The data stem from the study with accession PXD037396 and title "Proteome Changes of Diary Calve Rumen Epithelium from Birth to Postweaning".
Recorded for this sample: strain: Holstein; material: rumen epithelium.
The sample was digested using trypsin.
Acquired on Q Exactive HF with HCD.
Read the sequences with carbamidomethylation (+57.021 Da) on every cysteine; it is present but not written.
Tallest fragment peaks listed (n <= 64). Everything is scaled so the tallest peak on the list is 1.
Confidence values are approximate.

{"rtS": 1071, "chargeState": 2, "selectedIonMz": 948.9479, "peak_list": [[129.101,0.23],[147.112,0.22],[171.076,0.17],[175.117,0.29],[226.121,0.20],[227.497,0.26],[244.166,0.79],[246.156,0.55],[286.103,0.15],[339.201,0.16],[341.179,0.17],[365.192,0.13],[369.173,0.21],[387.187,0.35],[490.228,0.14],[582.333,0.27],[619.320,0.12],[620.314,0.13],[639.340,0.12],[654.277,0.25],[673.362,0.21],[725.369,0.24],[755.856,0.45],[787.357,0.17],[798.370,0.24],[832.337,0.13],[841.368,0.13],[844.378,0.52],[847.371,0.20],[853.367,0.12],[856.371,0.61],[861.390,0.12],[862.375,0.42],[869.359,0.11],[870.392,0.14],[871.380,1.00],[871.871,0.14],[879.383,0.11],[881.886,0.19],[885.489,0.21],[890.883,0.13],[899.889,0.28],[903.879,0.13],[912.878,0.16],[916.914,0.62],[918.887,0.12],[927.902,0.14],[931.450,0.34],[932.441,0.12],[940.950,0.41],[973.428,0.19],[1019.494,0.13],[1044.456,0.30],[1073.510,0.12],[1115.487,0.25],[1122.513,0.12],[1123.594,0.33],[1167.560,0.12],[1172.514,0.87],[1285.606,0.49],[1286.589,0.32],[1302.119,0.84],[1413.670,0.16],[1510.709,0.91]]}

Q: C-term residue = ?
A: Arginine, i.e. R.

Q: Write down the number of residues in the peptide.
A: The peptide has 19 residues.

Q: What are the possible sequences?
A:
1. KEEPGALGAAEGPAEEDAR - confident, 99%

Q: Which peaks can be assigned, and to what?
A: 1510.709: y16, 1172.514: y12, 246.156: y2, 844.378: y8, 1285.606: y13, 755.856: y16^2, 387.187: b3, 1044.456: y10, 175.117: y1, 1115.487: y11, 725.369: b7, 369.173: b3-H2O, 973.428: y9, 787.357: y7, 339.201: internal-PGAL, 1413.670: y15, 490.228: y4, 853.367: b18-NH3^2

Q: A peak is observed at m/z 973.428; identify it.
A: You are looking at y9 at m/z 973.428, which corresponds to the last 9 residues (EGPAEEDAR), charge 1+.

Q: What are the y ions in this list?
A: y1, y2, y4, y7, y8, y9, y10, y11, y12, y13, y15 and y16.

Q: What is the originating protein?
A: Family with sequence similarity 83 member H (FAM83H, A0A3Q1M4P9), residues 1335 to 1353.